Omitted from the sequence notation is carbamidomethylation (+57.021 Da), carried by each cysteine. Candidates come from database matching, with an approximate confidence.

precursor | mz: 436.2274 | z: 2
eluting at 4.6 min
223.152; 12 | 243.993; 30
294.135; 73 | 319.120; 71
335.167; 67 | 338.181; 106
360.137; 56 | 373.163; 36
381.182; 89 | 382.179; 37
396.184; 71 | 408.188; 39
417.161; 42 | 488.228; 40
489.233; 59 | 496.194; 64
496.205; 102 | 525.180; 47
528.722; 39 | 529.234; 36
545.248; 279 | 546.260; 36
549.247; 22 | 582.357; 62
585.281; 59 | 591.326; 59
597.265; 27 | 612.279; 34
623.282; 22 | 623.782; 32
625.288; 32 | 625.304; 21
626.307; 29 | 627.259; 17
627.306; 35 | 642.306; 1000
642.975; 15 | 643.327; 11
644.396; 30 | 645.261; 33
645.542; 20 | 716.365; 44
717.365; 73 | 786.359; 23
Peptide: TKPGPEDK - probable
Chemical formula: C37H62N10O14 | Theoretical neutral mass: 870.4447 Da | Error: -5.1 ppm | Matched intensity: 46% | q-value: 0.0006 | Measured neutral mass: 870.440 Da | Order not shown by the fragments: T1-K2, P5-K8
Peaks accounted for: [(488.228, "y4+"), (496.205, "PGPED internal"), (545.248, "y5+"), (625.288, "y6-NH3+"), (642.306, "y6+")]

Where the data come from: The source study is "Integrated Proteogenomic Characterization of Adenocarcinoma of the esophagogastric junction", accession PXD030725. Species of origin: Homo sapiens. Experimental condition: material: esophagogastric junction tissue. Protein digestion was performed with trypsin. Note that the instrument was autoflex.